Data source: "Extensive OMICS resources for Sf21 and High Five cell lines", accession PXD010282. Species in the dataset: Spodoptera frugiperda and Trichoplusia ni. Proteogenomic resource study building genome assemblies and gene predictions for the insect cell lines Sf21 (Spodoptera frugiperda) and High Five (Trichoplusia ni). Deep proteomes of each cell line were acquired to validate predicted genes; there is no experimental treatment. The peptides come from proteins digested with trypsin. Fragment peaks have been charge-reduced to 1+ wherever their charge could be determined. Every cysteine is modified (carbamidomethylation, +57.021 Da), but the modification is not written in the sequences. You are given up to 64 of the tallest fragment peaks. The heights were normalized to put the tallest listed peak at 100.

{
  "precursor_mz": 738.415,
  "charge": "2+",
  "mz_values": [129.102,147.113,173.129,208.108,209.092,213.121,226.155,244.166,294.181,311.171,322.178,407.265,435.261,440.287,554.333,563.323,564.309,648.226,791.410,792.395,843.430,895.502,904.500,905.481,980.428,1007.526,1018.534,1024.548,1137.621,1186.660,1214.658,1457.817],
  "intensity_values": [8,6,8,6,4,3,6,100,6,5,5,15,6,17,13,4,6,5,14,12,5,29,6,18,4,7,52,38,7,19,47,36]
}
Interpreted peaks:
- y1-H2O, 129.102
- y1, 147.113
- b2-H2O, 208.108
- b2-NH3, 209.092
- y2-H2O, 226.155
- y2, 244.166
- PVP internal, 294.181
- NPV internal, 311.171
- b3-NH3, 322.178
- b4-NH3, 435.261
- y4, 440.287
- y5, 554.333
- b5-H2O, 563.323
- b5-NH3, 564.309
- b7-H2O, 791.410
- b7-NH3, 792.395
- y8, 895.502
- b8-NH3, 905.481
- y9-NH3, 1007.526
- b9-H2O, 1018.534
- y9, 1024.548
- y10, 1137.621
- b11-H2O, 1214.658
Top hit: QPLLENNINPVPK
Confidence: very high
Also possible: none
Intensity explained: 80%; Organism: Trichoplusia ni; Order not fixed by the main ion series: Q1-L3, N6-I8, P10-V11